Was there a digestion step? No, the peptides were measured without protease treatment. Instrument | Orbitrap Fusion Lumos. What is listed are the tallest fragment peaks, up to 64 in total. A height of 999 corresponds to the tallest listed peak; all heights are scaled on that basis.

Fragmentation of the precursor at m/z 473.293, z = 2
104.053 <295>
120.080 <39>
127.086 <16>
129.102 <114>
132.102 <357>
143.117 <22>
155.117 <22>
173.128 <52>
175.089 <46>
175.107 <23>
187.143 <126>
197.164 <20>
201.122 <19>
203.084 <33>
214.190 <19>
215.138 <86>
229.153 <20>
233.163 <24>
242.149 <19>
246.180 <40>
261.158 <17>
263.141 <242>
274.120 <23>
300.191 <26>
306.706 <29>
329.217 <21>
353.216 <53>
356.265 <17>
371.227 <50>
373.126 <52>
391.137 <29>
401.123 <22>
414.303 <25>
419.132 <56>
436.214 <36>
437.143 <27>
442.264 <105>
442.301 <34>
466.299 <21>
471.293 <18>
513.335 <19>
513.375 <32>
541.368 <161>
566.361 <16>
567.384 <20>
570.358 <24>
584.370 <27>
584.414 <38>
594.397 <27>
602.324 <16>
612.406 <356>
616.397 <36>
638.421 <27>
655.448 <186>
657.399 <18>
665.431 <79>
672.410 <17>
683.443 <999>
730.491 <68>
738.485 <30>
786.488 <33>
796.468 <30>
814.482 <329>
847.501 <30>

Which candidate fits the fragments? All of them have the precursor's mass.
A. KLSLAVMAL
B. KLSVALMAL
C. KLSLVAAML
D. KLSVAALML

Best fit: C

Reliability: 0.99
Fragment annotation: 104.05 [imm. M]; 132.10 [y1]; 173.13 [internal LS-CO]; 175.09 [internal AM-CO]; 201.12 [internal LS]; 203.08 [internal AM]; 214.19 [a2]; 242.15 [internal VAA]; 263.14 [y2]; 274.12 [internal AAM]; 300.19 [internal SLV]; 306.71 [b6²⁺]; 329.22 [b3]; 371.23 [internal SLVA]; 414.30 [a4]; 442.30 [b4]; 513.38 [a5]; 541.37 [b5]; 584.41 [a6]; 594.40 [b6-H2O]; 612.41 [b6]; 655.45 [a7]; 665.43 [b7-H2O]; 683.44 [b7]; 786.49 [a8]; 796.47 [b8-H2O]; 814.48 [b8]